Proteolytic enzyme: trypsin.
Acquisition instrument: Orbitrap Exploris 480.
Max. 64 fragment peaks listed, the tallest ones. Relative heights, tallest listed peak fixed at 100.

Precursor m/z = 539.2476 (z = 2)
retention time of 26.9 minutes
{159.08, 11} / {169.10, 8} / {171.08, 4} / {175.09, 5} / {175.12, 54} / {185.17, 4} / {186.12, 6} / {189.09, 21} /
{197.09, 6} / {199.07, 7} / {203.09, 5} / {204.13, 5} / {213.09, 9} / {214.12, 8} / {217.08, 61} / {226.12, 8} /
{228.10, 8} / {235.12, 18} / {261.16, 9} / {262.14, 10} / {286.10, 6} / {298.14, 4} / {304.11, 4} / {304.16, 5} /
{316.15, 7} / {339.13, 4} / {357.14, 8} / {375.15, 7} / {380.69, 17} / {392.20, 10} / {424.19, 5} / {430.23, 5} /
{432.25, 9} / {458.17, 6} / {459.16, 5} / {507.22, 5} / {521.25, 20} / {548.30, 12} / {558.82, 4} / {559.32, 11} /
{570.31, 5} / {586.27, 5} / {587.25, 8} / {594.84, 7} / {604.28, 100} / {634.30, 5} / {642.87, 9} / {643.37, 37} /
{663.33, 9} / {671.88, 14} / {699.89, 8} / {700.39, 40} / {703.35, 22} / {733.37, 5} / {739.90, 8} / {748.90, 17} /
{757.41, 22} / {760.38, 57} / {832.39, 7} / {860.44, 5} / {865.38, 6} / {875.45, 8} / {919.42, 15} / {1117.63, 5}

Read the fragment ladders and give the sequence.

Converting the precursor at m/z 539.2476 (2+) to neutral mass gives 1076.481 Da.

The y ions, taken from the C-terminus, build up from water plus a proton (19.018):
y2 261.16: +242.14 = a gap that could be E + L/I, or K + N
y3 392.20: +131.04 = M
y4 507.22: +115.02 = D
y5 604.28: +97.06 = P
y6 703.35: +99.07 = V
y7 832.39: +129.04 = E
y8 919.42: +87.03 = S
Intact peptide (MH+) less the final y ion: 158.07 = a gap that could be A + S, or G + T

The b ions, taken from the N-terminus, build up from a proton (1.007):
b2 159.08: +158.07 = a gap that could be A + S, or G + T
b4 375.15: +216.07 = a gap that could be D + T, or E + S

What the steps support is [158.07]SEVPDM[242.14]; they leave the rest open.

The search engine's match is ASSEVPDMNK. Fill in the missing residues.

158.07 Da is AS, whose residues add up to 158.069.
242.14 Da is NK, whose residues add up to 242.138.
Peptide mass: 1076.481 Da (calculated).

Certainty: 99%
Ions assigned: 159.08: b2 | 228.10: b3-H2O | 261.16: y2 | 286.10: SSE-H2O internal | 298.14: SEV-H2O internal | 304.11: SSE internal | 316.15: SEV internal | 357.14: b4-H2O | 375.15: b4 | 392.20: y3 | 458.17: PDMN internal | 507.22: y4 | 586.27: y5-H2O | 587.25: y5-NH3 | 604.28: y5 | 703.35: y6 | 832.39: y7 | 919.42: y8